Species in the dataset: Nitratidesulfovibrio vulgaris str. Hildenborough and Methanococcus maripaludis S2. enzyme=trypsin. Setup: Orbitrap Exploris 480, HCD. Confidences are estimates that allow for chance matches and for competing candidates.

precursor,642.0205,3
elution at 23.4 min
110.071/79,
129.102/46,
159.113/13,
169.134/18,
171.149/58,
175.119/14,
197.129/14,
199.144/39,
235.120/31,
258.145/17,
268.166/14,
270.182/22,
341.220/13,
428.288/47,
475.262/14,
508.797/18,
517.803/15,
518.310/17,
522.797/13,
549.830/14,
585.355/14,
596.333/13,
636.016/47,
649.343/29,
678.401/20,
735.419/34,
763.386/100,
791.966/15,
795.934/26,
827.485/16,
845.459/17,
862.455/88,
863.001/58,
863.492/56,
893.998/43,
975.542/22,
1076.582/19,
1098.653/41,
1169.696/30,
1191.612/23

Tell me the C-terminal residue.
Arginine (R)

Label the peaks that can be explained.
110.071 [Imm-H], 169.134 [int(PV-CO)], 175.119 [y1], 197.129 [int(PV)], 235.120 [b2], 268.166 [int(PVA)], 475.262 [b9²⁺], 518.310 [b5], 522.797 [b10-H2O²⁺], 596.333 [y16³⁺], 636.016 [precursor-H2O³⁺], 649.343 [y5], 763.386 [y6], 795.934 [y14²⁺], 862.455 [y7], 893.998 [y16²⁺], 975.542 [y8], 1076.582 [y9], 1191.612 [y10]

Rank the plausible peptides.
HPVALSKDTLVNNNVFR
Conf.: high
Also possible: -